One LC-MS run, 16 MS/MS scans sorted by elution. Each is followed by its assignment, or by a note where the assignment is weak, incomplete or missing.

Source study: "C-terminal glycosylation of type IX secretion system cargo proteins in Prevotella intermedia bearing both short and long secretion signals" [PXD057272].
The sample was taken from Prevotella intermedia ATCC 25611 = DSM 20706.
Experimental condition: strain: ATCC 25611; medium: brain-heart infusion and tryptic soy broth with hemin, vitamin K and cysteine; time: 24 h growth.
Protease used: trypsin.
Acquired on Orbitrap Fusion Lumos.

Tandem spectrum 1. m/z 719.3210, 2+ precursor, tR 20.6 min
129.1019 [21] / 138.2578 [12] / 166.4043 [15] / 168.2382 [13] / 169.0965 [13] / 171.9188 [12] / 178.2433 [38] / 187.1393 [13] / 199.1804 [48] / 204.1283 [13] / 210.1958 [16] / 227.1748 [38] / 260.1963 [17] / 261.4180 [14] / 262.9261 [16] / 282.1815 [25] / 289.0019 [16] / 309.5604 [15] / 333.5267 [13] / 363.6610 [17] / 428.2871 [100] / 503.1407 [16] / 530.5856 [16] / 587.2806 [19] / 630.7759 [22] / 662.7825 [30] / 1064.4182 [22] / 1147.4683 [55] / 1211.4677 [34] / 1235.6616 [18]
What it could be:
1. ILM[+15.9949]DAGAM[+31.9898]HSTDK, probability 35%
2. another sequence or form, probability 65%
Labelled peaks: 587.2806 is y5, 1064.4182 is y10, 1211.4677 is y11, 662.7825 is y12^2, 227.1748 is b2, 129.1019 is y1-H2O, 1147.4683 is y11-CH4SO, 630.7759 is y12-CH4SO^2, 199.1804 is a2

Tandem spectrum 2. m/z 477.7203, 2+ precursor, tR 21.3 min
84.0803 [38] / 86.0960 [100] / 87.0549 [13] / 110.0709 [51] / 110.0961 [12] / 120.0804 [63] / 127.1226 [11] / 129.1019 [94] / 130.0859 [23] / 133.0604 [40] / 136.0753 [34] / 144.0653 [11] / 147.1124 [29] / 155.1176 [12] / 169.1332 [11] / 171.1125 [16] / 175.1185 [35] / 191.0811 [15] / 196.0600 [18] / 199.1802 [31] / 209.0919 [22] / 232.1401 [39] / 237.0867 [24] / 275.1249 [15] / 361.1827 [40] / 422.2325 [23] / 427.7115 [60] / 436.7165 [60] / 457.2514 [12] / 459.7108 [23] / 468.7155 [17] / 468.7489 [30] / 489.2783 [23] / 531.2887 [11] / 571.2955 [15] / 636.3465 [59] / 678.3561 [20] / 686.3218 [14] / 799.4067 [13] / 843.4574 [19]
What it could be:
1. [+42.0106]-EM[+15.9949]FKEGR, probability 90%
Labelled peaks: 175.1185 is y1, 232.1401 is y2, 361.1827 is y3, 489.2783 is y4, 636.3465 is y5, 144.0653 is a1, 468.7155 is precursor-H2O^2, 84.0803 is imm(K-NH3), 120.0804 is imm(F)

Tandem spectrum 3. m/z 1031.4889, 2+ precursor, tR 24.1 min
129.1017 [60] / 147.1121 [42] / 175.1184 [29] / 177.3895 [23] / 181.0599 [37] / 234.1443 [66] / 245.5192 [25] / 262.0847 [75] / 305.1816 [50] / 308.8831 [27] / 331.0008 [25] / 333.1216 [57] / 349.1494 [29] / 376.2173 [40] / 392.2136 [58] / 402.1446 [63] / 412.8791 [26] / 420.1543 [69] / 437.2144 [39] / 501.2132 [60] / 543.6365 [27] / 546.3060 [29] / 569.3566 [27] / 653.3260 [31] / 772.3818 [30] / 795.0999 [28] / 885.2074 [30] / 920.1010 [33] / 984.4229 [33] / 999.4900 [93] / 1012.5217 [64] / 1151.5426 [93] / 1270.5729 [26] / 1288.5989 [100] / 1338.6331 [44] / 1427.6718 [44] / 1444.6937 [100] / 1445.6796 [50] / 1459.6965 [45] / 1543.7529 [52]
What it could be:
1. NM[+15.9949]ASVVGVHGNAGQANYAASK, probability 99%
Labelled peaks: 147.1121 is y1, 234.1443 is y2, 305.1816 is y3, 376.2173 is y4, 653.3260 is y6, 1151.5426 is y12, 1288.5989 is y13, 1444.6937 is y15, 1543.7529 is y16, 772.3818 is y16^2, 262.0847 is b2, 333.1216 is b3, 420.1543 is b4, 129.1017 is y1-H2O, 1427.6718 is y15-NH3, 402.1446 is b4-H2O, 501.2132 is b5-H2O, 1459.6965 is b16-CH4SO, 999.4900 is precursor-CH4SO^2, 349.1494 is int(ANY)

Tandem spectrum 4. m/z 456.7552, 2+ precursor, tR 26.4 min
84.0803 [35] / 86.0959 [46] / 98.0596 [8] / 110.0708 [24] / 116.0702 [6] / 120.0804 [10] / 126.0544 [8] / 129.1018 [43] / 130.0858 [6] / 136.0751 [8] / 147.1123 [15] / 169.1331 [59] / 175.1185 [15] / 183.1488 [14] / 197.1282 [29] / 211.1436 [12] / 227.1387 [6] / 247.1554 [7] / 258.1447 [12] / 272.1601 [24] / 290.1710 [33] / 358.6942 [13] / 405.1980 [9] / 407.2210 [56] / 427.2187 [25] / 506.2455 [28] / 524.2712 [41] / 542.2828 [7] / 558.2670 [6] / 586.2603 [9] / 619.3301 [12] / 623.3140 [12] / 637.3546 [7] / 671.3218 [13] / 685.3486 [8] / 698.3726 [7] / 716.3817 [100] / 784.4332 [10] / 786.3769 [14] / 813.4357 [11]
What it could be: no reliable match

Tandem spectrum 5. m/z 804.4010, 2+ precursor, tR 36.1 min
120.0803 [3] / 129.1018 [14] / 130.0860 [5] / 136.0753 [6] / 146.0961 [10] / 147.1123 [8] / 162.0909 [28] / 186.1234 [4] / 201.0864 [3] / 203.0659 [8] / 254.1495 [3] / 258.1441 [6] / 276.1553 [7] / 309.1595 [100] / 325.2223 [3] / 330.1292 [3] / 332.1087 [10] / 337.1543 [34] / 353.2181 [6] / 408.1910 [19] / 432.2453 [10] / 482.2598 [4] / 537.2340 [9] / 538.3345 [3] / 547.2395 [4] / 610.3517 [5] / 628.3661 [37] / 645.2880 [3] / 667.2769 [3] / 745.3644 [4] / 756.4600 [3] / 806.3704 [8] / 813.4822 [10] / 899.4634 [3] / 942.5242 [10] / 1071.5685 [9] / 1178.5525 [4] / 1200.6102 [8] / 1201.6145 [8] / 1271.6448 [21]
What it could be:
1. [+26.0157]-FYAEEEGKPVGVEK, probability 85%
2. another sequence or form, probability 15%
Labelled peaks: 147.1123 is y1, 276.1553 is y2, 432.2453 is y4, 628.3661 is y6, 756.4600 is y7, 813.4822 is y8, 942.5242 is y9, 1071.5685 is y10, 1200.6102 is y11, 1271.6448 is y12, 337.1543 is b2, 408.1910 is b3, 537.2340 is b4, 129.1018 is y1-H2O, 130.0860 is y1-NH3, 258.1441 is y2-H2O, 610.3517 is y6-H2O, 146.0961 is a1, 309.1595 is a2, 186.1234 is int(GK), 201.0864 is int(AE), 254.1495 is int(PVG), 325.2223 is int(KPV), 330.1292 is int(AEE), 353.2181 is int(PVGV), 482.2598 is int(PVGVE), 120.0803 is imm(F), 136.0753 is imm(Y), 1201.6145 is y11+i

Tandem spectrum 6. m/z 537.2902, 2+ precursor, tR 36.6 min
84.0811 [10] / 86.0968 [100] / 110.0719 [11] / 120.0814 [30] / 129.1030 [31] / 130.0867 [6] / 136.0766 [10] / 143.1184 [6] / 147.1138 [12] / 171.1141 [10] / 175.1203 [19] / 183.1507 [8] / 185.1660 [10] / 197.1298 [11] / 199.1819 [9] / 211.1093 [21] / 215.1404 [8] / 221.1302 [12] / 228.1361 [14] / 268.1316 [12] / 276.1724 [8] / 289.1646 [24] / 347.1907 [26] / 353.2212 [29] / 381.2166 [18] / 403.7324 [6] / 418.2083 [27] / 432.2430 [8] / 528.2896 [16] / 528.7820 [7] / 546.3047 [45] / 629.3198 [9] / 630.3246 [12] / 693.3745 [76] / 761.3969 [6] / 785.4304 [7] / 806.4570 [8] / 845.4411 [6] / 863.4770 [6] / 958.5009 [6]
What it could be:
1. LN[-17.0265]GIFKENR, probability 75%
2. another sequence or form, probability 25%
Labelled peaks: 175.1203 is y1, 289.1646 is y2, 418.2083 is y3, 546.3047 is y4, 693.3745 is y5, 347.1907 is y5^2, 806.4570 is y6, 403.7324 is y6^2, 863.4770 is y7, 432.2430 is y7^2, 211.1093 is b2, 268.1316 is b3, 381.2166 is b4, 528.2896 is b5, 785.4304 is b7, 353.2212 is a4, 528.7820 is precursor-NH3^2, 143.1184 is int(GI-CO), 171.1141 is int(GI), 276.1724 is int(FK), 84.0811 is imm(K-NH3), 86.0968 is imm(L/I), 120.0814 is imm(F)

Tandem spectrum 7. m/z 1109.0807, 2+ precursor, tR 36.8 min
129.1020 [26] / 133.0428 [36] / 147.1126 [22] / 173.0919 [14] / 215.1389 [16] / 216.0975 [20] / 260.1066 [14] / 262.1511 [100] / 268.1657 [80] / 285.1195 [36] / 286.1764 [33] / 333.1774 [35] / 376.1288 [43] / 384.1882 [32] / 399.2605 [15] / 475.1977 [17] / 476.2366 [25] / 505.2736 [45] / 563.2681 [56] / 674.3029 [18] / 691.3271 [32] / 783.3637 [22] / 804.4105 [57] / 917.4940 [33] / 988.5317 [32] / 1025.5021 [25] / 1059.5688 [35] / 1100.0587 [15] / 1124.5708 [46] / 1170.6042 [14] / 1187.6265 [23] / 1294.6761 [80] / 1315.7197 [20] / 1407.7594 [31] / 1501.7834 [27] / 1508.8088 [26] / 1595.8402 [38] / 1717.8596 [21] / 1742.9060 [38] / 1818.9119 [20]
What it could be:
1. ATILTSEGEKQAAILQSE[+14.0157]GEK, probability 90%
Labelled peaks: 147.1126 is y1, 333.1774 is y3, 476.2366 is y4, 563.2681 is y5, 691.3271 is y6, 804.4105 is y7, 917.4940 is y8, 988.5317 is y9, 1059.5688 is y10, 1187.6265 is y11, 1315.7197 is y12, 1501.7834 is y14, 1717.8596 is y16, 1818.9119 is y17, 173.0919 is b2, 286.1764 is b3, 399.2605 is b4, 129.1020 is y1-H2O, 674.3029 is y6-NH3, 1170.6042 is y11-NH3, 268.1657 is b3-H2O, 215.1389 is int(TI), 216.0975 is int(QS)

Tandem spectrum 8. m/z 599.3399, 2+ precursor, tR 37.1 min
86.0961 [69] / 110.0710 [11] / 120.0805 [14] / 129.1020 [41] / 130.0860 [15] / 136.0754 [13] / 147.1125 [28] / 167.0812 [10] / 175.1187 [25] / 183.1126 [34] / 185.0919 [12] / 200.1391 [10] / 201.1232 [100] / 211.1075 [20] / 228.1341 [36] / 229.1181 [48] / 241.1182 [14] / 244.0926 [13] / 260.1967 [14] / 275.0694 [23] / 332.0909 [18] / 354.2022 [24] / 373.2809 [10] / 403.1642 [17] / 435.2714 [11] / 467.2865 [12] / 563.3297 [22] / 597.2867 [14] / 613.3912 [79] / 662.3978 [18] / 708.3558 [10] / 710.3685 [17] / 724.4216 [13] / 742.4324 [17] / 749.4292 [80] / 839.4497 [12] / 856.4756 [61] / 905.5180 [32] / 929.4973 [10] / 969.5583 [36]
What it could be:
1. EVINEPE[+14.0157]LIK, probability 85%
2. another sequence or form, probability 15%
Labelled peaks: 147.1125 is y1, 260.1967 is y2, 373.2809 is y3, 613.3912 is y5, 742.4324 is y6, 856.4756 is y7, 969.5583 is y8, 229.1181 is b2, 129.1020 is y1-H2O, 130.0860 is y1-NH3, 724.4216 is y6-H2O, 839.4497 is y7-NH3, 211.1075 is b2-H2O, 201.1232 is a2, 200.1391 is int(IN-CO), 228.1341 is int(IN), 241.1182 is int(PE[+14.0157]), 244.0926 is int(NE), 354.2022 is int(PE[+14.0157]L), 467.2865 is int(PE[+14.0157]LI), 86.0961 is imm(L/I)

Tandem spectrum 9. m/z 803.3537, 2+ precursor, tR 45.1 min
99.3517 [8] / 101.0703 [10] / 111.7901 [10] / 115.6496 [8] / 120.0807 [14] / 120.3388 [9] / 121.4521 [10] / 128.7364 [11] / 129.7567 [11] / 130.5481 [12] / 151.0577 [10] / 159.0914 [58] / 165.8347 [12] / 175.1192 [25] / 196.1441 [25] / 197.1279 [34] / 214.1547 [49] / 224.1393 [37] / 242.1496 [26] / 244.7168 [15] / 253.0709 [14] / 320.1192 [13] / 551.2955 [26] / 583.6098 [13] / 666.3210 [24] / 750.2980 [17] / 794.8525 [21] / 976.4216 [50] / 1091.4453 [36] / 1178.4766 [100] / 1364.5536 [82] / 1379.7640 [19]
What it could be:
1. QLWSDFM[+31.9898]DYNVR, probability 90%
Labelled peaks: 175.1192 is y1, 551.2955 is y4, 666.3210 is y5, 976.4216 is y7, 1091.4453 is y8, 1178.4766 is y9, 1364.5536 is y10, 242.1496 is b2, 224.1393 is b2-H2O, 101.0703 is a1, 214.1547 is a2, 120.0807 is imm(F), 159.0914 is imm(W)

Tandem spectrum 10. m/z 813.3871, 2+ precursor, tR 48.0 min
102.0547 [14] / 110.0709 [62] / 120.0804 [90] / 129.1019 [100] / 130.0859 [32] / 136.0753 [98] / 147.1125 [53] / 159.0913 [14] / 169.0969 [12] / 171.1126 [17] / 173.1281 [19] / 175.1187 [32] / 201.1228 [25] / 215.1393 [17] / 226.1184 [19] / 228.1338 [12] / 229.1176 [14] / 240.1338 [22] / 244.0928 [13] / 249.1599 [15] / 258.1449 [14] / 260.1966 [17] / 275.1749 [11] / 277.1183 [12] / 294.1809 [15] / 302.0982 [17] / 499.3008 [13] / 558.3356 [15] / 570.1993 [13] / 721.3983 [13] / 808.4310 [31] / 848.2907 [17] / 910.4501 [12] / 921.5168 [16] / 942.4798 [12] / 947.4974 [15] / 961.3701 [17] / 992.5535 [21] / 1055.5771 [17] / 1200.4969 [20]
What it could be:
1. DGEMHYDIVSAFIK isolated at M+1, probability 85%
2. another sequence or form, probability 15%
Labelled peaks: 147.1125 is y1, 260.1966 is y2, 1055.5771 is y9, 302.0982 is b3, 570.1993 is b5, 848.2907 is b7, 961.3701 is b8, 129.1019 is y1-H2O, 130.0859 is y1-NH3, 1200.4969 is b11-H2O, 201.1228 is int(DI-CO), 229.1176 is int(DI), 240.1338 is int(VSA-H2O), 258.1449 is int(VSA), 102.0547 is imm(E), 110.0709 is imm(H), 120.0804 is imm(F), 136.0753 is imm(Y)

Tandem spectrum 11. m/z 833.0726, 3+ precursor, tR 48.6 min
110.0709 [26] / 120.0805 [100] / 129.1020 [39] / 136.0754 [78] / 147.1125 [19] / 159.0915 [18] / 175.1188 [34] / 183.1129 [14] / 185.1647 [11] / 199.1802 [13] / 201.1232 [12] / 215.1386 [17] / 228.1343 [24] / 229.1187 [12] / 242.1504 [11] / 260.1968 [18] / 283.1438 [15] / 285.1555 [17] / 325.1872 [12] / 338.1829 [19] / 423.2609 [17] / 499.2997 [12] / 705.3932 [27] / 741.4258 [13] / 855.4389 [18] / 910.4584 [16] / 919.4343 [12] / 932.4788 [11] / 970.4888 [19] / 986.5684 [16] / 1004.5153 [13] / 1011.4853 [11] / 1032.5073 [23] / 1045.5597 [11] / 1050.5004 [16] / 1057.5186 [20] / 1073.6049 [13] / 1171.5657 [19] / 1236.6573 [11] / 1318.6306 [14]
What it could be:
1. LNGINKDYNFFNSTDW[+31.9898]LYLK, probability 85%
2. another sequence or form, probability 15%
Labelled peaks: 147.1125 is y1, 260.1968 is y2, 423.2609 is y3, 970.4888 is y7, 1057.5186 is y8, 1171.5657 is y9, 1318.6306 is y10, 228.1343 is b2, 285.1555 is b3, 1032.5073 is b9, 129.1020 is y1-H2O, 1004.5153 is a9, 120.0805 is imm(F), 136.0754 is imm(Y), 159.0915 is imm(W)

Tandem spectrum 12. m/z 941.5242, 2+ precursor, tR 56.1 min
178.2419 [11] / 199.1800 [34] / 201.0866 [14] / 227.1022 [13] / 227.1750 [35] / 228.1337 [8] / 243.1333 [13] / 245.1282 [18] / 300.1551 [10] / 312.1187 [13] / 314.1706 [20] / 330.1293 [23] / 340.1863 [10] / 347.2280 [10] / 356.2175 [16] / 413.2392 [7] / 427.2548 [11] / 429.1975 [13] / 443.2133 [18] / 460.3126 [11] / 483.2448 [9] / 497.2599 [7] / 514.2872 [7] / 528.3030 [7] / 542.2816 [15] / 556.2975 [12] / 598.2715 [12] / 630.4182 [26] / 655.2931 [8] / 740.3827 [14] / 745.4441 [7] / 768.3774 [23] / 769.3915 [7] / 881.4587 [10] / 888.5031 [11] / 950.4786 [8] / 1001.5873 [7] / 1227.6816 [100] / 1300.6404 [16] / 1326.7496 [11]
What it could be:
1. LLEAEVPEIE[+14.0157]DGLISIK, probability 90%
Labelled peaks: 347.2280 is y3, 460.3126 is y4, 630.4182 is y6, 745.4441 is y7, 888.5031 is y8, 1001.5873 is y9, 1227.6816 is y11, 1326.7496 is y12, 227.1750 is b2, 356.2175 is b3, 427.2548 is b4, 556.2975 is b5, 881.4587 is b8, 199.1800 is a2, 528.3030 is a5, 201.0866 is int(EA), 227.1022 is int(PE), 243.1333 is int(LE), 300.1551 is int(AEV), 312.1187 is int(EAE-H2O), 314.1706 is int(LEA), 330.1293 is int(EAE), 340.1863 is int(PEI), 429.1975 is int(EAEV), 443.2133 is int(LEAE), 483.2448 is int(PEIE[+14.0157]), 598.2715 is int(PEIE[+14.0157]D), 655.2931 is int(PEIE[+14.0157]DG)

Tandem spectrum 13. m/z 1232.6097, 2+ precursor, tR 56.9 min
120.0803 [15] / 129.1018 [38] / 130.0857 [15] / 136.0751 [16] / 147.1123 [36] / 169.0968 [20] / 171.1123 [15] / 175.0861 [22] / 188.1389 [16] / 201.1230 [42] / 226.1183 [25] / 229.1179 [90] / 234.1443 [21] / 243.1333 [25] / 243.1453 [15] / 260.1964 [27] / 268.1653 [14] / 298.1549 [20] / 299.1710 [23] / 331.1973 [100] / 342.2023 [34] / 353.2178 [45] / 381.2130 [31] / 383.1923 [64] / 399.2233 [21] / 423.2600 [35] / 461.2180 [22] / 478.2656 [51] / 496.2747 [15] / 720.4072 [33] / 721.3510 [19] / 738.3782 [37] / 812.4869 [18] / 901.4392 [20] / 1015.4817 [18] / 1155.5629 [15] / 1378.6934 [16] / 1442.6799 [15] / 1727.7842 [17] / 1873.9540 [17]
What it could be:
1. DLLGQPAVDIFN[+0.9840]QEGM[+15.9949]QIFPSK, probability 45%
2. DLLGQPAVDIFNQ[+0.9840]EGM[+15.9949]QIFPSK, probability 20%
3. DLLGQPAVDIFNQEGM[+15.9949]Q[+0.9840]IFPSK, probability 15%
4. another sequence or form, probability 20%
Labelled peaks (first sequence): 147.1123 is y1, 234.1443 is y2, 331.1973 is y3, 478.2656 is y4, 229.1179 is b2, 342.2023 is b3, 399.2233 is b4, 129.1018 is y1-H2O, 130.0857 is y1-NH3, 381.2130 is b4-H2O, 1727.7842 is b16-H2O, 201.1230 is a2, 169.0968 is int(PA), 171.1123 is int(LG), 226.1183 is int(QP), 268.1653 is int(PAV), 299.1710 is int(LGQ), 383.1923 is int(PAVD), 496.2747 is int(PAVDI), 120.0803 is imm(F)

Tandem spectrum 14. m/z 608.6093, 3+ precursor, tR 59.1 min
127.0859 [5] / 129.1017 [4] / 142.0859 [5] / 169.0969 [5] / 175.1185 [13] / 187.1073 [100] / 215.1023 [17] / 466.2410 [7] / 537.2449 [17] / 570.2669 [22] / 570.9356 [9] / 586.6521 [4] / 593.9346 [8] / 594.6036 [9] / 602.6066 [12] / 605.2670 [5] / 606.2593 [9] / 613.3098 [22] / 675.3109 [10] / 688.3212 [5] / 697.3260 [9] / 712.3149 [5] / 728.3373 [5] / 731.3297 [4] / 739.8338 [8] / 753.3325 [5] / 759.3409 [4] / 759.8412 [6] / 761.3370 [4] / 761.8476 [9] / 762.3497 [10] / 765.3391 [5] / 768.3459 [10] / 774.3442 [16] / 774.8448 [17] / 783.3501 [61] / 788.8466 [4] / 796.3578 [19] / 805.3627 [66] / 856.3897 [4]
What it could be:
1. DVSEAIASITADFYQR with a calcium ion in place of two protons (+37.947 Da) (unlocalised), probability 40%
2. another sequence or form, probability 60%
Labelled peaks: 175.1185 is y1, 466.2410 is y3, 613.3098 is y4, 605.2670 is y10^2, 697.3260 is y12^2, 761.8476 is y13^2, 805.3627 is y14^2, 537.2449 is y14^3, 570.2669 is y15^3, 215.1023 is b2, 688.3212 is y12-H2O^2, 753.3325 is y13-NH3^2, 796.3578 is y14-H2O^2, 187.1073 is a2, 602.6066 is precursor-H2O^3, 762.3497 is y13^2+i

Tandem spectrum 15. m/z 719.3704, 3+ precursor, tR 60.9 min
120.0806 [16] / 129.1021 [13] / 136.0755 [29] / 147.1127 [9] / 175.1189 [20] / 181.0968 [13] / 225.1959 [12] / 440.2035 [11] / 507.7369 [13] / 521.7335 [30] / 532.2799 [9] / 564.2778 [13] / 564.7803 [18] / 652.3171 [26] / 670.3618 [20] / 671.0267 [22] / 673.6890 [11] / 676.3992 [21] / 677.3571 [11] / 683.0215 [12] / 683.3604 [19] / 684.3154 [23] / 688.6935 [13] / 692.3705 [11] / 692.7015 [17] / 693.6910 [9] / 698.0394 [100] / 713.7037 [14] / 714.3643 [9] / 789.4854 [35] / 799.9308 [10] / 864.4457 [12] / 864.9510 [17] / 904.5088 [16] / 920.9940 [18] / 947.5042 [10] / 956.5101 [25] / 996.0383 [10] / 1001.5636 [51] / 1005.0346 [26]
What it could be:
1. M[+15.9949]PALEGIIYLPDLSLTLSR with a calcium ion in place of two protons (+37.947 Da) (unlocalised), probability 85%
2. another sequence or form, probability 15%
Labelled peaks: 175.1189 is y1, 676.3992 is y6, 789.4854 is y7, 904.5088 is y8, 1001.5636 is y9, 864.4457 is y15^2, 920.9940 is y16^2, 956.5101 is y17^2, 1005.0346 is y18^2, 670.3618 is y18^3, 947.5042 is y17-H2O^2, 996.0383 is y18-H2O^2, 181.0968 is b2-CH4SO, 698.0394 is precursor-CH4SO^3, 136.0755 is imm(Y), 864.9510 is y15^2+i

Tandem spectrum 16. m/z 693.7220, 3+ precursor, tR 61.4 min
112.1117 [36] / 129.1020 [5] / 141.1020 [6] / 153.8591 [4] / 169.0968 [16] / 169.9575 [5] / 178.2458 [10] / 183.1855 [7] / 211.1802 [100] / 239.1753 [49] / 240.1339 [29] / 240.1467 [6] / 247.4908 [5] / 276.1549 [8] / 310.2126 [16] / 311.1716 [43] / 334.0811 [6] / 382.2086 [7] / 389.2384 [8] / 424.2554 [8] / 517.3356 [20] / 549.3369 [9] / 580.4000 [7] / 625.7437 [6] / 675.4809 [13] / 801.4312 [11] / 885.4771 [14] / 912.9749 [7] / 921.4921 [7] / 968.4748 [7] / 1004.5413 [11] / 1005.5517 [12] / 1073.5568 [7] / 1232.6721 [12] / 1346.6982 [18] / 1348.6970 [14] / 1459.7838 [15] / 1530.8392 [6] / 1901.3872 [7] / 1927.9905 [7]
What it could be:
1. [+26.0157]-VIAPAAAIDNLC[+57.0215]DLVKLEK, probability 80%
2. another sequence or form, probability 20%
Labelled peaks: 276.1549 is y2, 389.2384 is y3, 517.3356 is y4, 1004.5413 is y8, 1346.6982 is y11, 1459.7838 is y12, 801.4312 is y14^2, 885.4771 is y16^2, 239.1753 is b2, 310.2126 is b3, 549.3369 is b6, 129.1020 is y1-H2O, 211.1802 is a2, 141.1020 is int(AP-CO), 169.0968 is int(AP), 240.1339 is int(APA), 311.1716 is int(APAA), 424.2554 is int(PAAAI), 1005.5517 is y8+i